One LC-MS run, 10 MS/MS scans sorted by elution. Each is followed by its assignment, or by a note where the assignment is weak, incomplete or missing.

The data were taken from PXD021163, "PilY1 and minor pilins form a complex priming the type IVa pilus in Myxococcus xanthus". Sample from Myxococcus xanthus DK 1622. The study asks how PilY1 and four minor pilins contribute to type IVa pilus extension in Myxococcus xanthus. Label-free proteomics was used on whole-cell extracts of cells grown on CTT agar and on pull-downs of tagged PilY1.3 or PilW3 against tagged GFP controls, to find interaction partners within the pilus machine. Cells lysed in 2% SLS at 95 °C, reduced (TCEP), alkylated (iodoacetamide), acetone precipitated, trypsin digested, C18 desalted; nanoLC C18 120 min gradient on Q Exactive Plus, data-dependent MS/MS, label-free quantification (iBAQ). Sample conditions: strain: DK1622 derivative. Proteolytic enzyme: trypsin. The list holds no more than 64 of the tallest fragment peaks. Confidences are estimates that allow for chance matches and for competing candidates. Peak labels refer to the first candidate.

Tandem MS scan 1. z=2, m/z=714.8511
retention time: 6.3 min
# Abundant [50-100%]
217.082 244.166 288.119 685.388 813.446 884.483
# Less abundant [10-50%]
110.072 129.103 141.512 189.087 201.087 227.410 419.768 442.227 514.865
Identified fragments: 244.166 y2; 685.388 y6; 813.446 y8; 884.483 y9; 217.082 b2; 288.119 b3; 129.103 y1-H2O; 189.087 a2; 201.087 int. EA; 442.227 int. PSKE
Candidates, best first:
#1 SEAEQAGAPSKEPK, probable, 90%
Cleavages seen: 6 of 13
Source protein: Transcriptional regulator (MXAN_5814, Q1D072)
Position in protein: 2-15

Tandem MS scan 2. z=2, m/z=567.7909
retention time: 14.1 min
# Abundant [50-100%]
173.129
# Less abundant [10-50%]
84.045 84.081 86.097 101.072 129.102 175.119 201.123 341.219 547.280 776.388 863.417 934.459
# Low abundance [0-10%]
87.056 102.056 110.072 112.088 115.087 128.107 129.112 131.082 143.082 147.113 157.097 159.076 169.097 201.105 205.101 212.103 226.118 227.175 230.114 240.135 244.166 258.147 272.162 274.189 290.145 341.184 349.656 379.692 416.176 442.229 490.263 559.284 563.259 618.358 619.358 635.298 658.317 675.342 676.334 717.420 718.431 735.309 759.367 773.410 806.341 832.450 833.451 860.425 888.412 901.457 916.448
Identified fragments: 175.119 y1; 290.145 y2; 490.263 y4; 547.280 y5; 675.342 y6; 776.388 y7; 863.417 y8; 934.459 y9; 201.123 b2; 272.162 b3; 658.317 y6-NH3; 759.367 y7-NH3; 379.692 y7-H2O²⁺; 916.448 y9-H2O; 341.184 b4-H2O; 442.229 b5-H2O; 173.129 a2; 244.166 a3; 559.284 p-NH3²⁺; 131.082 int. AS-CO; 159.076 int. AS; 212.103 int. TQ-H2O; 230.114 int. TQ; 84.045 Q-NH3 immonium; 86.097 L/I immonium; 101.072 Q immonium; 112.088 R-NH3 immonium; 129.112 R immonium
Candidates, best first:
#1 SIASTQGTVDR, confident, 99%
Cleavages seen: 8 of 10
Source protein: FHA domain protein (MXAN_1330, Q1DCN6)
Position in protein: 646-656

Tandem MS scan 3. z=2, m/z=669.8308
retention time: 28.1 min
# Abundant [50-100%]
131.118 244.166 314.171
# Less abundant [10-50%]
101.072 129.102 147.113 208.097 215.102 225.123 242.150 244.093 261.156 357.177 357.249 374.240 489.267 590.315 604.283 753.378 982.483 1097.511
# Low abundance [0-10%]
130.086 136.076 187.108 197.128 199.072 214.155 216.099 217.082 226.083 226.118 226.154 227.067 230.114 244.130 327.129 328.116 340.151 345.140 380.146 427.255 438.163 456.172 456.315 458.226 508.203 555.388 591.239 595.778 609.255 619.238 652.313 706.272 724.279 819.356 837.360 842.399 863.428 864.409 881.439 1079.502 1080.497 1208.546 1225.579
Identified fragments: 147.113 y1; 261.156 y2; 374.240 y3; 489.267 y4; 590.315 y5; 753.378 y6; 881.439 y7; 982.483 y8; 1097.511 y9; 1225.579 y10; 242.150 b2; 357.177 b3; 458.226 b4; 129.102 y1-H2O; 130.086 y1-NH3; 244.130 y2-NH3; 863.428 y7-H2O; 864.409 y7-NH3; 1079.502 y9-H2O; 1208.546 y10-NH3; 604.283 y10-H2O²⁺; 225.123 b2-NH3; 340.151 b3-NH3; 214.155 a2; 199.072 int. DT-H2O; 216.099 int. QD-CO; 217.082 int. DT; 230.114 int. TQ; 244.093 int. QD; 327.129 int. QDT-H2O; 345.140 int. QDT; 380.146 int. YTD; 508.203 int. DTQY; 101.072 Q immonium; 136.076 Y immonium; 1080.497 y9-H2O 13C
Candidates, best first:
#1 LQDTQYTDLNK, confident, 99%
Cleavages seen: 10 of 10
Source protein: Uncharacterized protein (MXAN_3053, Q1D7W2)
Position in protein: 298-308

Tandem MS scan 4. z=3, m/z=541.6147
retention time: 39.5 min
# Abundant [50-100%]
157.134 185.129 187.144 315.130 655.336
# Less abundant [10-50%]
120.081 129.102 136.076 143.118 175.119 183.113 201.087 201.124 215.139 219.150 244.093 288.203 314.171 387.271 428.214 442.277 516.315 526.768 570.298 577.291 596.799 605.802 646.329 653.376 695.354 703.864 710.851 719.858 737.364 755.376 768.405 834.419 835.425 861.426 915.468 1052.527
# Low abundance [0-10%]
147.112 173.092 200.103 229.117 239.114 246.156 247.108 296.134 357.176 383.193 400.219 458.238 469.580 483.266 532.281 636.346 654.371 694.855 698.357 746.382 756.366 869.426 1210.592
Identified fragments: 175.119 y1; 288.203 y2; 387.271 y3; 516.315 y4; 653.376 y5; 768.405 y6; 915.468 y7; 458.238 y7²⁺; 1052.527 y8; 526.768 y8²⁺; 577.291 y9²⁺; 1210.592 y10; 605.802 y10²⁺; 655.336 y11²⁺; 719.858 y12²⁺; 755.376 y13²⁺; 185.129 b2; 314.171 b3; 636.346 y5-NH3; 596.799 y10-H2O²⁺; 646.329 y11-H2O²⁺; 710.851 y12-H2O²⁺; 157.134 a2; 173.092 int. AE-CO; 201.087 int. AE; 201.124 int. EV-CO; 229.117 int. EV; 239.114 int. TH; 296.134 int. GTH; 357.176 int. AEVG; 120.081 F immonium
Candidates, best first:
#1 LAEVGTHFDHEVLR, confident, 99%
Cleavages seen: 13 of 13
Source protein: histidine kinase (MXAN_6735, Q1CXM1)
Position in protein: 1919-1932

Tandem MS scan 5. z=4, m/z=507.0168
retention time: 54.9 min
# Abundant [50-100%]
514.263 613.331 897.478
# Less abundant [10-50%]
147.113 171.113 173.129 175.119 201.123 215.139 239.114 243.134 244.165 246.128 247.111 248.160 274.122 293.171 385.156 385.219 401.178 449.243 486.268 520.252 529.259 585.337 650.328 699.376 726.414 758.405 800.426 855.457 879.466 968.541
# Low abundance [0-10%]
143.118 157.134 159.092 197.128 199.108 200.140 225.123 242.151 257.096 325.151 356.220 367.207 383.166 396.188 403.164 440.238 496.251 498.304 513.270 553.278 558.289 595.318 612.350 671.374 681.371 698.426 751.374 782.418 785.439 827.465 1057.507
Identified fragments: 147.113 y1; 248.160 y2; 385.219 y3; 498.304 y4; 612.350 y5; 699.376 y6; 800.426 y7; 897.478 y8; 449.243 y8²⁺; 1057.507 y9; 529.259 y9²⁺; 650.328 y11²⁺; 401.178 b3; 514.263 b4; 613.331 b5; 726.414 b6; 855.457 b7; 968.541 b8; 367.207 y3-H2O; 681.371 y6-H2O; 782.418 y7-H2O; 879.466 y8-H2O; 440.238 y8-H2O²⁺; 520.252 y9-H2O²⁺; 383.166 b3-H2O; 496.251 b4-H2O; 595.318 b5-H2O; 486.268 a4; 585.337 a5; 827.465 a7; 171.113 int. PT-CO; 199.108 int. PT; 215.139 int. LE-CO; 225.123 int. LE-H2O; 239.114 int. HT; 243.134 int. LE; 246.128 int. LC[+57.0215]-CO; 274.122 int. LC[+57.0215]; 356.220 int. LEL; 385.156 int. ELC[+57.0215]-H2O; 403.164 int. ELC[+57.0215]; 513.270 int. PTSNL
Candidates, best first:
#1 ERDLVLELC[+57.0215]PTSNLHTK, possible, 50%
#2 ERDIVLELC[+57.0215]PTSNLHTK, possible, 50%
The I/L forms fit the peaks equally well.

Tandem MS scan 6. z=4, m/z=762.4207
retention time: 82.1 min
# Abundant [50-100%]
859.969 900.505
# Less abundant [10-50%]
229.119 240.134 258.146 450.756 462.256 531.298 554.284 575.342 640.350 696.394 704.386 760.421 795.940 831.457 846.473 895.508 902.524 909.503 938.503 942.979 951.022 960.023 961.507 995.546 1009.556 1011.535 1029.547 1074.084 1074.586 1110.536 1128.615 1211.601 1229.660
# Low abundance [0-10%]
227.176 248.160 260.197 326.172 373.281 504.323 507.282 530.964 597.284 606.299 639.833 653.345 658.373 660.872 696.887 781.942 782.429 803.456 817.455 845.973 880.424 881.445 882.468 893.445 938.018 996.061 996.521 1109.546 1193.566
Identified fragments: 248.160 y2; 462.256 y4; 575.342 y5; 704.386 y6; 803.456 y7; 900.505 y8; 450.756 y8²⁺; 1029.547 y9; 1128.615 y10; 1229.660 y11; 660.872 b11²⁺; 696.394 b12²⁺; 760.421 b13²⁺; 507.282 b13³⁺; 795.940 b14²⁺; 530.964 b14³⁺; 831.457 b15²⁺; 859.969 b16²⁺; 909.503 b17²⁺; 960.023 b18²⁺; 640.350 b18³⁺; 1009.556 b19²⁺; 1074.084 b20²⁺; 1011.535 y9-H2O; 951.022 b18-H2O²⁺; 229.119 int. VE; 240.134 int. GVT-H2O; 258.146 int. GVT; 326.172 int. VEP; 554.284 int. PVELD; 531.298 b14³⁺ 13C; 1074.586 b20²⁺ 13C
Candidates, best first:
#1 RLPQLQALRDEAQAAGVTVEPVELDVTK, confident, 99%
Cleavages seen: 15 of 27
Source protein: Uncharacterized oxidoreductase MXAN_5909 (MXAN_5909, P25970)
Position in protein: 39-66

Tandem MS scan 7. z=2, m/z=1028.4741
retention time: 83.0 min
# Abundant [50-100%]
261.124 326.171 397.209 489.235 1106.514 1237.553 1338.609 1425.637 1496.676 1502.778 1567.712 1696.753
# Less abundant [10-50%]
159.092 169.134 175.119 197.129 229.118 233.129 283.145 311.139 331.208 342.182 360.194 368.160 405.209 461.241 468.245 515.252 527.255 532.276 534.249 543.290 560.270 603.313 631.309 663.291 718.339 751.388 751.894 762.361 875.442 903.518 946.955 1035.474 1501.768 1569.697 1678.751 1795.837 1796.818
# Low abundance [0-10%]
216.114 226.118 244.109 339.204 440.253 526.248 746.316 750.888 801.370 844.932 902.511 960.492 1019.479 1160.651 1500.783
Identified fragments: 175.119 y1; 405.209 y3; 534.249 y4; 663.291 y5; 762.361 y6; 875.442 y7; 1035.474 y8; 1106.514 y9; 1237.553 y10; 1338.609 y11; 1425.637 y12; 1496.676 y13; 1567.712 y14; 1696.753 y15; 1795.837 y16; 946.955 y17²⁺; 261.124 b2; 360.194 b3; 489.235 b4; 560.270 b5; 631.309 b6; 718.339 b7; 1678.751 y15-H2O; 342.182 b3-H2O; 801.370 b8-H2O; 233.129 a2; 461.241 a4; 532.276 a5; 603.313 a6; 1019.479 p-H2O²⁺; 169.134 int. PV-CO; 197.129 int. PV; 229.118 int. VE; 326.171 int. PVE; 397.209 int. PVEA; 468.245 int. PVEAA
Candidates, best first:
#1 YPVEAASTMAC[+57.0215]IVEETER, confident, 99%
Cleavages seen: 16 of 17
Source protein: Pyruvate kinase (pyk, Q1D6L5)
Position in protein: 315-332
Apparently also in the isolation window: FYGWPEDEKFLVPDGVR (2+), giving 311.139 b2; 331.208 y3; 368.160 b3; 543.290 y5; 902.511 y8

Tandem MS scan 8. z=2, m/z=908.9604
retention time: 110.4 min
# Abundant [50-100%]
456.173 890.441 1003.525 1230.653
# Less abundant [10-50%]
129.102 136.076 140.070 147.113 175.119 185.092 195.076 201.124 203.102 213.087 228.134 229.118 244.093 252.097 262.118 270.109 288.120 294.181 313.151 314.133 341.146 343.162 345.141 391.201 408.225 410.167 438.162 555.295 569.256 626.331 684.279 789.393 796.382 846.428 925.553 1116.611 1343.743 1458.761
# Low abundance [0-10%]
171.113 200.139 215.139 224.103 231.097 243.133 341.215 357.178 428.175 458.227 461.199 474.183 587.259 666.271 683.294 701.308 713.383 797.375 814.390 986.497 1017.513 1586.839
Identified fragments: 147.113 y1; 294.181 y2; 408.225 y3; 555.295 y4; 626.331 y5; 789.393 y6; 890.441 y7; 1003.525 y8; 1116.611 y9; 1230.653 y10; 1343.743 y11; 1458.761 y12; 231.097 b2; 288.120 b3; 474.183 b5; 701.308 b7; 814.390 b8; 129.102 y1-H2O; 391.201 y3-NH3; 986.497 y8-NH3; 213.087 b2-H2O; 270.109 b3-H2O; 341.146 b4-H2O; 456.173 b5-H2O; 569.256 b6-H2O; 683.294 b7-H2O; 684.279 b7-NH3; 796.382 b8-H2O; 797.375 b8-NH3; 203.102 a2; 200.139 int. LN-CO; 201.124 int. DL-CO; 215.139 int. LT; 228.134 int. LN; 229.118 int. DL; 244.093 int. GAD; 262.118 int. FN; 343.162 int. DLN; 345.141 int. TGAD; 357.178 int. GADL; 136.076 Y immonium
Candidates, best first:
#1 ETGADLNILTYAFNFK, confident, 99%
Cleavages seen: 14 of 15
Source protein: Group II decarboxylase family protein (MXAN_5012, Q1D2F6)
Position in protein: 582-597

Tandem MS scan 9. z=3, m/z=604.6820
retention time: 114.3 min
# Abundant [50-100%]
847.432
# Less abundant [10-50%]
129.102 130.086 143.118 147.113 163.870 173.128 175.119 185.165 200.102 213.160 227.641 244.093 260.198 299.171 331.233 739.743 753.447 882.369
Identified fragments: 147.113 y1; 260.198 y2; 331.233 y3; 847.432 y7; 213.160 b2; 753.447 b7; 129.102 y1-H2O; 130.086 y1-NH3; 185.165 a2; 200.102 int. AQ; 244.093 int. DQ; 299.171 int. AQV
Candidates, best first:
#1 VLAQVLEIVDQC[+57.0215]IALK, probable, 90%
Cleavages seen: 6 of 15
Source protein: Aminopeptidase (MXAN_7158, Q1CWF2)
Position in protein: 876-891

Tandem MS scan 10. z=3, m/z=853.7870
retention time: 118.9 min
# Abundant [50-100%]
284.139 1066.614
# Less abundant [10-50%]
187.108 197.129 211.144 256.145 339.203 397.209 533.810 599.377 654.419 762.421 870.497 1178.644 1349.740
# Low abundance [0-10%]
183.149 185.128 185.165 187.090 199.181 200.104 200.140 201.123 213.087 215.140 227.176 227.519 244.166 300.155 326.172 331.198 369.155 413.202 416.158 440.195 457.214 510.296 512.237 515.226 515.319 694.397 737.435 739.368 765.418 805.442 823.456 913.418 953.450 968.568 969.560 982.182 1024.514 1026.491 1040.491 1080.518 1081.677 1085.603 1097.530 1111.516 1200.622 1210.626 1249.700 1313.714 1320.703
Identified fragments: 244.166 y2; 331.198 y3; 654.419 y6; 870.497 y8; 969.560 y9; 1066.614 y10; 533.810 y10²⁺; 1349.740 y12; 187.108 b2; 913.418 b8; 1026.491 b9; 1097.530 b10; 1210.626 b11; 1080.518 b10-NH3; 183.149 int. IP-CO; 185.128 int. LA; 197.129 int. PV; 199.181 int. LL-CO; 201.123 int. LS; 211.144 int. IP; 213.087 int. DP; 227.176 int. LL; 256.145 int. PW-CO; 284.139 int. PW; 300.155 int. DLA; 326.172 int. PDL; 397.209 int. PDLA; 413.202 int. PVSE; 416.158 int. WND; 510.296 int. PDLAI; 515.226 int. VWND
Candidates, best first:
#1 SVVWNDPDLAIPWPVSEPLLSPK, confident, 99%
Cleavages seen: 11 of 22
Source protein: dTDP-4-dehydrorhamnose 3,5-epimerase (rfbC, Q1D3J5)
Position in protein: 143-165